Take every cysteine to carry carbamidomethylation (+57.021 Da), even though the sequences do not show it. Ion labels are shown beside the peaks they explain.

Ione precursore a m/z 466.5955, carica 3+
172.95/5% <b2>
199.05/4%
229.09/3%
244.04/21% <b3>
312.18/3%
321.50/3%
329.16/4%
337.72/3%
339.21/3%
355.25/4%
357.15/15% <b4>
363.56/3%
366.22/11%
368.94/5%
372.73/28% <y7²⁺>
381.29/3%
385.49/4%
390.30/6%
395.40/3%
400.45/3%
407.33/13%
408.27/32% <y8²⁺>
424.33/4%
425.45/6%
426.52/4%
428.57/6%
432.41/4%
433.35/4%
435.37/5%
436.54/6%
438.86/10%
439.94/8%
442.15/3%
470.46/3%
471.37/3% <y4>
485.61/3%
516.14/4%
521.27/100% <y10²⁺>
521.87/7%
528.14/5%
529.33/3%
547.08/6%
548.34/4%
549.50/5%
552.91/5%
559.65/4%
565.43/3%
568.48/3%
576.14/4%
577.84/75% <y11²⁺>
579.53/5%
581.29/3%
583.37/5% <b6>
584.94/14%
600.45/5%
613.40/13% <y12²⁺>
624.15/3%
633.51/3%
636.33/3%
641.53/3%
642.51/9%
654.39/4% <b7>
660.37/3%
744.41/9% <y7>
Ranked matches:
  DGALLIAGSEAPKR (confidence 0.99)
Modified residues: none; Chemical formula: C60H104N18O20; Calculated monoisotopic mass: 1396.7674 Da; Matched intensity: 56%; Bonds covered: 6 of 13

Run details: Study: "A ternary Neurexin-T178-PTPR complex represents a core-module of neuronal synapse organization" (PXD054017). The study's record names Mus musculus and Rattus norvegicus. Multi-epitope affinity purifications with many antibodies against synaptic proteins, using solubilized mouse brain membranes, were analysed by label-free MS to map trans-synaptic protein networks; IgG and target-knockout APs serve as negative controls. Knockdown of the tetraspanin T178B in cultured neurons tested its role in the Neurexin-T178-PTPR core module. Proteins were subjected to digestion with trypsin. Spectra were acquired by CID fragmentation. Fragment masses are of low resolution, good to about 0.5 m/z.